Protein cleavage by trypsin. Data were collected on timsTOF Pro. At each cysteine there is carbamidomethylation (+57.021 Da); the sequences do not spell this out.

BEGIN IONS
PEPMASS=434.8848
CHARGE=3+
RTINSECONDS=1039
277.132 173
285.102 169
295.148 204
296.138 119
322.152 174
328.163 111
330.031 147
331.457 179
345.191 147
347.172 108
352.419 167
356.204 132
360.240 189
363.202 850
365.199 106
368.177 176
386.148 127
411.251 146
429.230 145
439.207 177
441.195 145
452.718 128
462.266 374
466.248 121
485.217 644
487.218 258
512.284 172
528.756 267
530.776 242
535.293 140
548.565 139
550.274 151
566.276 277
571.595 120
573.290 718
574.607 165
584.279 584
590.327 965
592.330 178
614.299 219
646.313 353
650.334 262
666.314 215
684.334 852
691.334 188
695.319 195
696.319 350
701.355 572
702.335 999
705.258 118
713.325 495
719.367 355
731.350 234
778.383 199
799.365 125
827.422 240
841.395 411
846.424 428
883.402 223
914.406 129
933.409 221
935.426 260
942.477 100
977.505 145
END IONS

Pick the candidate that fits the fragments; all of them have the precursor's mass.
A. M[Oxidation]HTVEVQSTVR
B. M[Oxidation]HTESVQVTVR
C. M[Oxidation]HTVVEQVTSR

(C)
b and y ions matched: 7 for A, 2 for B and 10 for C.

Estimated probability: 99%
Peak annotations:
| m/z | ion |
|---|---|
| 285.102 | b2 |
| 322.152 | b3-CH4SO |
| 345.191 | y3-H2O |
| 363.202 | y3 |
| 386.148 | b3 |
| 462.266 | y4 |
| 485.217 | b4 |
| 566.276 | b5-H2O |
| 573.290 | y5-NH3 |
| 584.279 | b5 |
| 590.327 | y5 |
| 695.319 | b6-H2O |
| 701.355 | y6-H2O |
| 702.335 | y6-NH3 |
| 713.325 | b6 |
| 719.367 | y6 |
| 841.395 | b7 |
| 977.505 | b9-CH4SO |